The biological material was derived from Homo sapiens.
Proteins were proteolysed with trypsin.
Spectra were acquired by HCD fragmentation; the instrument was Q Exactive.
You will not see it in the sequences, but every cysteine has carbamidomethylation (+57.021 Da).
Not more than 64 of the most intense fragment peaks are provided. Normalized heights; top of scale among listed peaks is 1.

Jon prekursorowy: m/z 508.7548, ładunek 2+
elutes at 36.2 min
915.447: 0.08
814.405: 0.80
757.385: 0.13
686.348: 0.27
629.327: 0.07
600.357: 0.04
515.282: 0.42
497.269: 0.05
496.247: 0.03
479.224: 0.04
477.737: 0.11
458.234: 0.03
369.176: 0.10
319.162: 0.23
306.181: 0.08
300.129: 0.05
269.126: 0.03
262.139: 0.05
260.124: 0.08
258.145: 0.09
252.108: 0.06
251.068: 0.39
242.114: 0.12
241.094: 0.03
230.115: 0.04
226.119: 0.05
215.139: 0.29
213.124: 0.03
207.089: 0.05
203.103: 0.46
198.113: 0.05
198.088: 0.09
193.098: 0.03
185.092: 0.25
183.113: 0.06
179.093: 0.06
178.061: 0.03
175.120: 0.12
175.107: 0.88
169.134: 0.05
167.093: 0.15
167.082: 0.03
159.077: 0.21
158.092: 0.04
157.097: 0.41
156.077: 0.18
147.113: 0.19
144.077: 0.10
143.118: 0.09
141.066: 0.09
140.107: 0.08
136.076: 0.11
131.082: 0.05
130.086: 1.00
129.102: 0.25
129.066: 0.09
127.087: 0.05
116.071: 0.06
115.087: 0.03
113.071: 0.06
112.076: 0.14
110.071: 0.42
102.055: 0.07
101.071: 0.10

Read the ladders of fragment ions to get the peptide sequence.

Taking the precursor at m/z 508.7548 with its charge of 2+, we get a neutral mass of 1015.495 Da.

y ladder from the C-terminus, baseline water + proton = 19.018:
y1 147.113: +128.095 = K
y2 262.139: +115.026 = D
y3 319.162: +57.023 = G
y5 515.282: +196.120 = perhaps P + V (order unknown)
y6 629.327: +114.045 = N
y7 686.348: +57.021 = G
y8 757.385: +71.037 = A
y9 814.405: +57.020 = G
y10 915.447: +101.042 = T
From the last y ion to the whole peptide (MH+): 101.06 = T

b-ion series, N-terminus onward, starting at 1.007 (a proton):
b2 203.103: +202.096 = perhaps A + M, or T + T (order unknown)
b3 260.124: +57.021 = G

The steps fix TTGAGN[gap 196.120]GDK, where a mass stands for residues that they leave open.

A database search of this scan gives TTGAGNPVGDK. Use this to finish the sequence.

196.120 = PV (calculated 196.121)
Its calculated mass is 1015.493 Da, and the precursor gives 1015.495.

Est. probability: 99%
Marked peaks: [(147.113, "y_1"), (262.139, "y_2"), (319.162, "y_3"), (515.282, "y_5"), (258.145, "y_5^2"), (629.327, "y_6"), (686.348, "y_7"), (757.385, "y_8"), (814.405, "y_9"), (915.447, "y_10"), (458.234, "y_10^2"), (203.103, "b_2"), (260.124, "b_3"), (129.102, "y_1-18"), (130.086, "y_1-17"), (497.269, "y_5-18"), (185.092, "b_2-18"), (242.114, "b_3-18"), (175.107, "a_2"), (101.071, "internal-GA-28"), (129.066, "internal-GA"), (131.082, "internal-TG-28"), (141.066, "internal-TG-18"), (157.097, "internal-VG"), (159.077, "internal-TG"), (230.115, "internal-TGA"), (269.126, "internal-GNP"), (300.129, "internal-GAGN"), (369.176, "internal-PVGD")]